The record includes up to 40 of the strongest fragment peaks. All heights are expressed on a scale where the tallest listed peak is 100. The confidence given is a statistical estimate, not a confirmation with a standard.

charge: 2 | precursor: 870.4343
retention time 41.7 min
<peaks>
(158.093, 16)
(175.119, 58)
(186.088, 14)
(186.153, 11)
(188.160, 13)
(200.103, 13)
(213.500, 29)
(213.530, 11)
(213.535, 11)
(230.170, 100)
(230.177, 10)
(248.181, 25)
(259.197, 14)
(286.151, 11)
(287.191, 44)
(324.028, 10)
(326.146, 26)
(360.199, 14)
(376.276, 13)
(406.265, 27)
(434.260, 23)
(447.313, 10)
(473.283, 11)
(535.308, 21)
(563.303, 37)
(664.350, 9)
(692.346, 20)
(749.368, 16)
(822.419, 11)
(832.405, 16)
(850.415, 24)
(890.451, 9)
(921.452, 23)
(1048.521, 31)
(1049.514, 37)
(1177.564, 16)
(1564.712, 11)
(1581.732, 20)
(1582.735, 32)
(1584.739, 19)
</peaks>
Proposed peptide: (tmt)-GFEEGTAQMSLGQR
Match confidence: very high, 99%
Molecular formula: C70[13C]4H119N20[15N]O25S; Theoretical neutral mass: 1738.8511 Da; Bonds covered: 11 of 13; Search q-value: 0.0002; Protein match: Peptidyl-prolyl cis-trans isomerase FKBP1B (Fkbp1b, Q9Z2I2); Location: 59-72; Species: Mus musculus; Neutral mass: 1738.854 Da; Stretches of unproven order: M9-S10, G12-Q13
Fragment ions: 158.093 [y1-NH3], 175.119 [y1], 186.088 [int(GQ)], 200.103 [int(AQ)], 230.170 [whole tag], 259.197 [a1], 286.151 [y2-NH3], 287.191 [b1], 360.199 [y3], 406.265 [a2], 434.260 [b2], 473.283 [y4], 535.308 [a3], 563.303 [b3], 664.350 [a4], 692.346 [b4], 749.368 [b5], 822.419 [a6], 832.405 [b6-H2O], 850.415 [b6], 890.451 [y8], 921.452 [b7], 1048.521 [y10], 1049.514 [b8], 1177.564 [y11]

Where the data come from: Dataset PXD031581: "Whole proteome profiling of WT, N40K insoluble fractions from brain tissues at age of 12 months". Organism of origin: Mus musculus. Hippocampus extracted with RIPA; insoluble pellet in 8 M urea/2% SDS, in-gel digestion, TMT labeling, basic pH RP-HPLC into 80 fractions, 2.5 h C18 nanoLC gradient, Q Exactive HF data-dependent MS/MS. Experimental condition: run type: fraction series; material: hippocampus; time: 12 months of age; extract: RIPA-insoluble fraction (8 M urea, 2% SDS); tmt mix: wild type and N40K transgenic; fraction: 36. Protein digestion was performed with trypsin. Acquisition: HCD on Q Exactive HF.